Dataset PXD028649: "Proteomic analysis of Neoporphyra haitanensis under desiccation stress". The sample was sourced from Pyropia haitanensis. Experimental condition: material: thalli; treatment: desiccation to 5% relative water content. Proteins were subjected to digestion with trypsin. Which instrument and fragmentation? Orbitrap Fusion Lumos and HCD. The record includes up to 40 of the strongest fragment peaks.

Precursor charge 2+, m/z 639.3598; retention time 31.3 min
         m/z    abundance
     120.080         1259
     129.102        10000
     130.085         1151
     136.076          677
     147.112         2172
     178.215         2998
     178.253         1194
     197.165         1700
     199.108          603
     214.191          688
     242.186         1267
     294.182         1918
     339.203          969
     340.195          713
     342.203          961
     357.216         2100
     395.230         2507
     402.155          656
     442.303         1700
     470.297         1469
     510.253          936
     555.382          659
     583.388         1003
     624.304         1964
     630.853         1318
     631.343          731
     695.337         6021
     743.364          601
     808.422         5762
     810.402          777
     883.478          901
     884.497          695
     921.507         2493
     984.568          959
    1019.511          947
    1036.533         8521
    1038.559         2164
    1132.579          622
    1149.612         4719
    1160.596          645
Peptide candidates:
- KLDIIANDTFK: 99%
Share of listed intensity explained: 80%
Backbone bonds with an ion: 10 of 10
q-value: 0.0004
Measured neutral mass: 1276.705 Da
Order not shown by the fragments: none
Marked peaks: 120.08 is imm(F); 129.10 is y1-H2O+; 130.09 is y1-NH3+; 147.11 is y1+; 214.19 is a2+; 242.19 is b2+; 294.18 is y2+; 339.20 is b3-H2O+; 342.20 is internal LDI; 357.22 is b3+; 395.23 is y3+; 442.30 is a4+; 470.30 is b4+; 510.25 is y4+; 583.39 is b5+; 624.30 is y5+; 630.85 is prec-NH3++; 695.34 is y6+; 808.42 is y7+; 883.48 is b8+; 921.51 is y8+; 1019.51 is y9-NH3+; 1036.53 is y9+; 1132.58 is y10-NH3+; 1149.61 is y10+